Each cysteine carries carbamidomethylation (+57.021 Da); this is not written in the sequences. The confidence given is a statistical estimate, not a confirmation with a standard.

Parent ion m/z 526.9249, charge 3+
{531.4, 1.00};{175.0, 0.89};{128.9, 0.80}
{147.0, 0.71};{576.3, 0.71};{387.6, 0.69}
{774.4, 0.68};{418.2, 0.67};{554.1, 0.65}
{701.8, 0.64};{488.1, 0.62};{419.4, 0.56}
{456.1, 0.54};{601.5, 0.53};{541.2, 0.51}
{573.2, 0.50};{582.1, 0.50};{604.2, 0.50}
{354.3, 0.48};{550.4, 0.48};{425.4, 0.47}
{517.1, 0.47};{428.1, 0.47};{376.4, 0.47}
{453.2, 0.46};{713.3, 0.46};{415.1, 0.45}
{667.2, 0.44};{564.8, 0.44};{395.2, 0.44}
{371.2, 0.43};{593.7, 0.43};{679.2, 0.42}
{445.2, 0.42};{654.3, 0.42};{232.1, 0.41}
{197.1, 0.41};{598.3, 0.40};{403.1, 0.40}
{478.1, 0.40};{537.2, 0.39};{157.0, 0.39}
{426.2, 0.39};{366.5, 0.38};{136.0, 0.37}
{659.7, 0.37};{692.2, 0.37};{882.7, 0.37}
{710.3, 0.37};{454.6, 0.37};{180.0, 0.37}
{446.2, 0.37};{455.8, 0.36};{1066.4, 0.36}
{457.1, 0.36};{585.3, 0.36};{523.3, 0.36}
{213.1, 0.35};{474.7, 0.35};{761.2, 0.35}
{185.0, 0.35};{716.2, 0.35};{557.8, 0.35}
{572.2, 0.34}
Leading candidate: IM[+15.9949]IVGCDPKADSTR [0.90]
Elemental formula: C64H111N19O23S2; Theoretical neutral mass: 1577.7542 Da; Precursor error: -0.8 ppm; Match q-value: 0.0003; Protein's organism: Trichodesmium erythraeum; Neutral mass: 1577.753 Da
Fragment ions:
- y1, 175.0
- y7^2, 387.6
- y8^2, 445.2
- y4, 478.1
- y10^2, 554.1
- y12^2, 659.7
- y7, 774.4

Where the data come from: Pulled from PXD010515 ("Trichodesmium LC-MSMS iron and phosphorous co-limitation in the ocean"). The specimen is from Trichodesmium erythraeum IMS101. The peptides result from digestion with trypsin. Mass spectrometer: Orbitrap Fusion. Low-resolution MS/MS; allow 0.5 m/z on fragment masses.